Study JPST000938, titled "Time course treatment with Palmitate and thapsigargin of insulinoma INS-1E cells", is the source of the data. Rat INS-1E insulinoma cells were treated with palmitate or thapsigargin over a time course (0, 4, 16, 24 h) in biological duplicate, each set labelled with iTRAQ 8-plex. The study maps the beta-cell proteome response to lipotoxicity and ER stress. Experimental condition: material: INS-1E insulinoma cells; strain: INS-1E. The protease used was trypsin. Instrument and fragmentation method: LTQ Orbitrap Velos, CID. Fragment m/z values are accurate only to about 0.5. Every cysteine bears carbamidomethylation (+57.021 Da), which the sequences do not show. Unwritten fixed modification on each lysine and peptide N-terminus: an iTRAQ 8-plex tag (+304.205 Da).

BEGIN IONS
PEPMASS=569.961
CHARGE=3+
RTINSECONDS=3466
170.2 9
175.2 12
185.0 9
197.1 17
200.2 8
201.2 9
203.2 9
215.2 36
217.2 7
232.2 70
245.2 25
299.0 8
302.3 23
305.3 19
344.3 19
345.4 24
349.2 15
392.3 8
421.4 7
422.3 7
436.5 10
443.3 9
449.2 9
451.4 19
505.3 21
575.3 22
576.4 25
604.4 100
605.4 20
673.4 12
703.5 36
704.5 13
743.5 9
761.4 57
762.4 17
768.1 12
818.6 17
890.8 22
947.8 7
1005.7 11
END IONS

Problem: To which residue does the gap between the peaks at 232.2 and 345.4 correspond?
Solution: Gap of 113.2 observed, consistent with residue mass 113.1 for leucine or isoleucine (L/I).

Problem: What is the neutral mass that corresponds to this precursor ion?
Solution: 1706.861 Da. Working: subtract the proton mass 1.00728 from the m/z, then multiply by 3.

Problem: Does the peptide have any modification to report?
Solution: No.

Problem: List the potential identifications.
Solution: SLVVDEGEDDLGR (99%)

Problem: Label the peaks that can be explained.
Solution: 604.4 [b(3)], 232.2 [y(2)], 761.4 [y(7)], 703.5 [b(4)], 215.2 [y(2)-NH3], 576.4 [a(3)], 345.4 [y(3)], 575.3 [y(5)], 505.3 [b(2)], 605.4 [b(3) iso1], 818.6 [b(5)], 762.4 [y(7) iso1], 673.4 [b(10)-H2O++], 175.2 [y(1)], 1005.7 [y(9)], 443.3 [y(4)-NH3], 392.3 [b(1)], 947.8 [b(6)]

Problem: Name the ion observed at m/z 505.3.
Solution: m/z 505.3 is b(2): the first 2 residues (SL), charge 1+.

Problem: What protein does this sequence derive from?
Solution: Copper chaperone for superoxide dismutase (Ccs, Q9JK72, Rattus norvegicus), residues 197 to 209.